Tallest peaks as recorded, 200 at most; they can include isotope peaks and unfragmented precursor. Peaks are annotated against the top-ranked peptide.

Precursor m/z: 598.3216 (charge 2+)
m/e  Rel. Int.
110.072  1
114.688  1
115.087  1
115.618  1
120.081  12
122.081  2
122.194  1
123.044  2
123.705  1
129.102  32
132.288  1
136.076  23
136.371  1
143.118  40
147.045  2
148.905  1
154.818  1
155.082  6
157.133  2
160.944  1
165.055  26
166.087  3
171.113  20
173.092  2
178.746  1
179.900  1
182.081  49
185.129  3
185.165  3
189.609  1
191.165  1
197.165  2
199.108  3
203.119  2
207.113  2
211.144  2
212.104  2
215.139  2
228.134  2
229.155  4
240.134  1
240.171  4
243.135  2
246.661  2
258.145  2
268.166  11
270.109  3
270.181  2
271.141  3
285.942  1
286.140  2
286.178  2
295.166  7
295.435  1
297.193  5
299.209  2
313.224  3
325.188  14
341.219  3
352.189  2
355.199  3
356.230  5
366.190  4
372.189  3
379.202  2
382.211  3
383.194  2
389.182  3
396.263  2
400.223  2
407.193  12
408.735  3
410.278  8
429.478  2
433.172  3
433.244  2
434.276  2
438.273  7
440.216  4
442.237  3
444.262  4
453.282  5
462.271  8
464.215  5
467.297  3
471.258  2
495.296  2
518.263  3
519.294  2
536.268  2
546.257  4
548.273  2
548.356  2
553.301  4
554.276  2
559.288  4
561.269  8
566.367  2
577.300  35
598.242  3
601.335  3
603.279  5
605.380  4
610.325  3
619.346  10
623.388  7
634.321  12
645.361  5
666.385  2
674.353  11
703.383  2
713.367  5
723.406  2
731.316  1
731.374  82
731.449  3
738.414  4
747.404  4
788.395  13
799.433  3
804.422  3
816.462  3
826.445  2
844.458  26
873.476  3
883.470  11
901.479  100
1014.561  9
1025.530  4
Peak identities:
136.08 imm Y
143.12 a2
155.08 internal-PG
171.11 b2
182.08 y1
228.13 internal-GIG
268.17 internal-PGI
270.11 internal-DPG
295.17 y2
299.21 b3
325.19 internal-PGIG
341.22 internal-GIGI
352.19 y3
366.19 b7^2
383.19 internal-DPGI
407.19 internal-KYD
433.17 internal-YDPG
434.28 a4
438.27 internal-PGIGI
442.24 b9-H2O^2
444.26 b4-H2O
462.27 b4
559.29 b5-H2O
577.30 b5
619.35 y6
674.35 b6
703.38 a7
713.37 b7-H2O
731.37 b7
816.46 a8
826.45 b8-H2O
844.46 b8
883.47 b9-H2O
901.48 b9
1014.56 b10
1025.53 y9
Assignment: GIKYDPGIGIY - secure, 99%
Mass error: +0.1 ppm
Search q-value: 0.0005
Protein match: Large ribosomal subunit protein uL5A (rpl-11.1, Q94300)
Observed mass: 1194.629 Da
Stretches of unproven order: G1-I2

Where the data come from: The sample is from Caenorhabditis elegans. The sample: strain: syp-4::ha(ie29); gfp::cosa-1(meIs8); genotype: HA-tagged SYP-4, GFP-tagged COSA-1; material: meiotic nuclei from germline; time: young adult (48 hours after L1); medium: peptone-enriched nematode growth medium with E. coli OP50; treatment: bait: anti-HA antibody (SYP-4::HA); extract: anti-HA immunoprecipitation, in-gel digestion. The proteins had been digested by chymotrypsin.